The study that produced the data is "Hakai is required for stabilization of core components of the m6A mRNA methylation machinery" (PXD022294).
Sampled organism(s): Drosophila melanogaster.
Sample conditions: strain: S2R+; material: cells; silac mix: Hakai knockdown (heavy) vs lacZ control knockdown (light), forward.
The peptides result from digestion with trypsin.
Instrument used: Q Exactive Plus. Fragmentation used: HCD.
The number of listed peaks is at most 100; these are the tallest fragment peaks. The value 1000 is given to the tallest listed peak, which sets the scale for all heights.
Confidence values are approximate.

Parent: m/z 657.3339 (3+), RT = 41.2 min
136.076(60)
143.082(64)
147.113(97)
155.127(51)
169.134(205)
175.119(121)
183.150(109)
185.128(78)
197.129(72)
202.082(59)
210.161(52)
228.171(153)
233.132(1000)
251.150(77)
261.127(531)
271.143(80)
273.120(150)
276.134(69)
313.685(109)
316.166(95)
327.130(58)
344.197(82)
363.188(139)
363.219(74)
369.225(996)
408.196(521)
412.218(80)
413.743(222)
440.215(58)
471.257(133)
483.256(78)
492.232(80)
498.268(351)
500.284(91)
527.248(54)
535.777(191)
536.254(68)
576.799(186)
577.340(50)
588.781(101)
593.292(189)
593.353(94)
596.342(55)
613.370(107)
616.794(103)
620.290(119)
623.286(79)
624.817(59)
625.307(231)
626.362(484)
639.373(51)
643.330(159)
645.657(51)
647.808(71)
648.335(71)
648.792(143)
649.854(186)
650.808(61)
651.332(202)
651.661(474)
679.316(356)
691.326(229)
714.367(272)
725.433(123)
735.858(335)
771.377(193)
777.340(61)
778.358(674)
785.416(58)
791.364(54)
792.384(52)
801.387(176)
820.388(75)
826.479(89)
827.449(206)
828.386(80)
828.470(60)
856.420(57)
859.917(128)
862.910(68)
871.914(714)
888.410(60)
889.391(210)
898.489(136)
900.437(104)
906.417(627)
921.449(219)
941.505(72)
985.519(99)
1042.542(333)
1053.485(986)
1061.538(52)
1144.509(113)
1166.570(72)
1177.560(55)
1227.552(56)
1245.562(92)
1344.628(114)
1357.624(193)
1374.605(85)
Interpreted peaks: 175.12 -> y1; 369.23 -> y3; 498.27 -> y4; 626.36 -> y5; 313.69 -> y5^2+; 725.43 -> y6; 363.22 -> y6^2+; 826.48 -> y7; 413.74 -> y7^2+; 941.51 -> y8; 471.26 -> y8^2+; 535.78 -> y9^2+; 593.29 -> y10^2+; 650.81 -> y11^2+; 1357.62 -> y12; 679.32 -> y12^2+; 735.86 -> y13^2+; 771.38 -> y14^2+; 871.91 -> y16^2+; 921.45 -> y17^2+; 228.17 -> b2; 500.28 -> b5; 613.37 -> b6; 785.42 -> b8; 900.44 -> b9; 1144.51 -> b11; 1245.56 -> b12; 623.29 -> b12^2+; 1344.63 -> b13; 801.39 -> b15^2+; 862.91 -> y16-H2O^2+; 210.16 -> b2-H2O; 412.22 -> b4-NH3; 483.26 -> b5-NH3; 596.34 -> b6-NH3; 1227.55 -> b12-H2O; 792.38 -> b15-H2O^2+; 651.33 -> precursor-H2O^3+; 651.66 -> precursor-NH3^3+; 185.13 -> internal AL; 202.08 -> internal SN; 273.12 -> internal SNA
Leading candidate: KVSNALGDDEDTVKEPPR
Match confidence: almost certain
Mods: none; Formula: C82H136N24O32; Calculated mass: 1968.9752 Da; Mass error: +2.3 ppm; Matched intensity: 44%; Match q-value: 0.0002; From protein: SD01637p (Paip1, Q7K581); Location: 476-493; Residues the ladder does not order: S3-N4
Looks chimeric with: M(ox)LFQSAQESEK [z=2] - 147.11 -> y1; 261.13 -> b2; 363.19 -> y3; 408.20 -> b3; 492.23 -> y4; 536.25 -> b4; 620.29 -> y5; 691.33 -> y6; 778.36 -> y7; 906.42 -> y8; 1053.49 -> y9; 1166.57 -> y10